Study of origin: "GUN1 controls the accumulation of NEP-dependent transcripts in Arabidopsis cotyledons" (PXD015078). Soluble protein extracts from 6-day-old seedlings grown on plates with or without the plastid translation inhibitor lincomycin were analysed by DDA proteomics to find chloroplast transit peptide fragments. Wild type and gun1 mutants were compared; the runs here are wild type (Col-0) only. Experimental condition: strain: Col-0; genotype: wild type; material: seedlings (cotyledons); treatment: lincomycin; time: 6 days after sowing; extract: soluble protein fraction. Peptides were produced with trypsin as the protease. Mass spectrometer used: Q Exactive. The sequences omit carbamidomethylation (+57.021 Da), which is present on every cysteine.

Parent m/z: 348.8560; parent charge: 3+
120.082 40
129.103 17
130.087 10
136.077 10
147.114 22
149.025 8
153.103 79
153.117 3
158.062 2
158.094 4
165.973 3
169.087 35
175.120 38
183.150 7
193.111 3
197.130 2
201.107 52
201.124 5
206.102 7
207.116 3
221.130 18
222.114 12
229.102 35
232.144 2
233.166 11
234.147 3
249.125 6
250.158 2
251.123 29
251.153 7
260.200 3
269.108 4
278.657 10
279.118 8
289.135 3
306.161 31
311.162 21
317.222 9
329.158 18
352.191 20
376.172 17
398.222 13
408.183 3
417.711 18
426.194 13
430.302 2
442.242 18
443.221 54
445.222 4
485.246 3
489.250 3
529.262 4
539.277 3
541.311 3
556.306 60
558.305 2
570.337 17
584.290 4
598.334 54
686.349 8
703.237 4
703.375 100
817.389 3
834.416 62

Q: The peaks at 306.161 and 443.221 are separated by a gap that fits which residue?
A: Difference 137.060, in line with histidine (H) (residue mass 137.059).

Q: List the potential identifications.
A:
1) LPMFLHMR (0.99)

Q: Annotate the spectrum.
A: y1 at 175.120, y2 at 306.161, y3 at 443.221, y3++ at 222.114, y4 at 556.306, y4++ at 278.657, y5 at 703.375, y5++ at 352.191, y6 at 834.416, y6++ at 417.711, y7+++ at 311.162, y1-NH3 at 158.094, y2-NH3 at 289.135, y3-NH3 at 426.194, y4-NH3 at 539.277, y5-NH3 at 686.349, y6-NH3 at 817.389, a2 at 183.150, internal PM-CO at 201.107, internal PM at 229.102, internal MF-CO at 251.123, internal LH at 251.153, internal HM at 269.108, internal MF at 279.118, internal PMF at 376.172, internal FLH at 398.222, internal MFLH at 529.262, immonium F at 120.082